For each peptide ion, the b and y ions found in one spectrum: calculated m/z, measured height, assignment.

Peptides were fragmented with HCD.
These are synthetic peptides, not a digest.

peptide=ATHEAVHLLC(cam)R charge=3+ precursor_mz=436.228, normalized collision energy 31
173.092; 145 = b2
175.119; 736 = y1
281.163; 58 = y4++
310.151; 87 = b3
335.150; 229 = y2
349.692; 434 = y5++
373.683; 212 = b7++
430.225; 207 = b8++
434.745; 150 = y7++
439.194; 127 = b4
448.234; 932 = y3
499.266; 467 = y8++
510.231; 253 = b5
561.318; 1000 = y4
567.795; 489 = y9++
609.299; 247 = b6
618.319; 70 = y10++
698.377; 257 = y5
797.445; 110 = y6
868.482; 167 = y7
997.525; 109 = y8

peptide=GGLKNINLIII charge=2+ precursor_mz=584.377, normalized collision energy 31
132.102; 80 = y1
228.134; 29 = b3
245.186; 478 = y2
349.203; 251 = b7++
356.229; 28 = b4
405.745; 169 = b8++
470.272; 63 = b5
583.356; 215 = b6
697.399; 572 = b7
810.483; 1000 = b8
923.567; 584 = b9
1036.651; 49 = b10

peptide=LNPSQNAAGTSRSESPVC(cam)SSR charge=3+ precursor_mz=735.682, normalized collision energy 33
175.119; 19 = y1
228.134; 164 = b2
262.151; 42 = y2
349.183; 8 = y3
353.171; 17 = y6++
396.687; 4 = y7++
412.219; 4 = b4
509.214; 18 = y4
582.775; 5 = y10++
608.282; 4 = y5
626.291; 40 = y11++
676.815; 33 = y12++
705.326; 223 = y13++
705.335; 223 = y6
740.844; 297 = y14++
776.363; 230 = y15++
792.367; 54 = y7
833.384; 371 = y16++
897.413; 290 = y17++
921.409; 6 = y8
940.929; 457 = y18++
972.447; 12 = b19++
989.456; 1000 = y19++
1008.441; 18 = y9
1046.477; 20 = y20++

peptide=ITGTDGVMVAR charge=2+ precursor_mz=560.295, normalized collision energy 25
175.119; 26 = y1
215.139; 443 = b2
246.156; 62 = y2
272.160; 11 = b3
345.224; 48 = y3
373.208; 43 = b4
424.718; 18 = y8++
453.229; 28 = y9++
476.265; 191 = y4
488.235; 55 = b5
503.753; 228 = y10++
545.257; 6 = b6
575.333; 50 = y5
632.355; 223 = y6
644.325; 24 = b7
747.382; 243 = y7
775.365; 8 = b8
848.429; 102 = y8
874.434; 8 = b9
905.451; 1000 = y9
945.471; 3 = b10
1006.499; 337 = y10

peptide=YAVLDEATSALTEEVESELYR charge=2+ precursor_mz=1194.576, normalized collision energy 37
175.119; 243 = y1
235.108; 1000 = b2
334.176; 359 = b3
338.182; 85 = y2
447.260; 28 = b4
451.266; 213 = y3
562.287; 67 = b5
580.309; 50 = y4
667.341; 324 = y5
691.330; 23 = b6
796.384; 163 = y6
863.415; 20 = b8
895.452; 215 = y7
1024.495; 226 = y8
1153.537; 157 = y9
1254.585; 391 = y10
1367.669; 317 = y11
1438.706; 232 = y12
1525.738; 317 = y13
1626.786; 218 = y14
1697.823; 139 = y15
1808.844; 26 = b17
1826.865; 51 = y16
1941.892; 44 = y17

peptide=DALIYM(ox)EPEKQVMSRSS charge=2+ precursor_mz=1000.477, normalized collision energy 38
187.071; 488 = b2
193.082; 12 = y2
300.155; 1000 = b3
349.183; 26 = y3
413.239; 174 = b4
436.215; 106 = y4
461.742; 24 = y8++
526.264; 13 = y9++
567.255; 160 = y5
574.790; 129 = y10++
576.303; 38 = b5
666.324; 159 = y6
712.829; 21 = y12++
794.383; 205 = y7
922.477; 188 = y8
1051.520; 50 = y9
1148.573; 604 = y10
1277.615; 106 = y11

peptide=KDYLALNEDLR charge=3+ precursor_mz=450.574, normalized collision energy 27
175.119; 105 = y1
202.119; 2 = y3++
244.129; 121 = b2
260.642; 3 = b4++
266.640; 3 = y4++
288.203; 579 = y2
296.160; 14 = b5++
323.661; 41 = y5++
352.703; 4 = b6++
380.203; 31 = y6++
403.230; 242 = y3
407.193; 127 = b3
520.277; 324 = b4
532.273; 341 = y4
591.314; 1000 = b5
646.315; 812 = y5
704.398; 164 = b6
759.400; 95 = y6
818.441; 22 = b7
830.437; 15 = y7
1062.510; 2 = b9

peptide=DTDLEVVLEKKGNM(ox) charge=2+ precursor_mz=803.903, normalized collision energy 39
166.053; 92 = y1
217.082; 232 = b2
280.096; 29 = y2
332.109; 1000 = b3
337.118; 28 = y3
418.221; 27 = y7++
445.193; 220 = b4
465.213; 292 = y4
467.755; 16 = y8++
517.289; 9 = y9++
574.235; 202 = b5
593.308; 170 = y5
673.304; 58 = b6
722.350; 106 = y6
835.434; 133 = y7
934.503; 101 = y8
1033.571; 42 = y9
1162.614; 19 = y10

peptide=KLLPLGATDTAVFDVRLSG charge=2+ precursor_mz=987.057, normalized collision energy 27
242.186; 72 = b2
355.270; 841 = b3
432.257; 81 = y4
531.325; 1000 = y5
565.407; 145 = b5
622.429; 68 = b6
646.352; 64 = y6
693.466; 114 = b7
761.399; 28 = y15++
771.432; 35 = b15++
793.420; 152 = y7
809.925; 974 = y16++
849.483; 85 = b16++
866.467; 685 = y17++
892.489; 85 = y8
909.540; 135 = b9
949.541; 101 = b18++
963.526; 94 = y9
1064.573; 223 = y10
1081.625; 40 = b11
1179.600; 75 = y11
1180.694; 57 = b12
1280.648; 174 = y12
1351.685; 69 = y13
1408.707; 148 = y14
1442.789; 177 = b14
1618.844; 103 = y16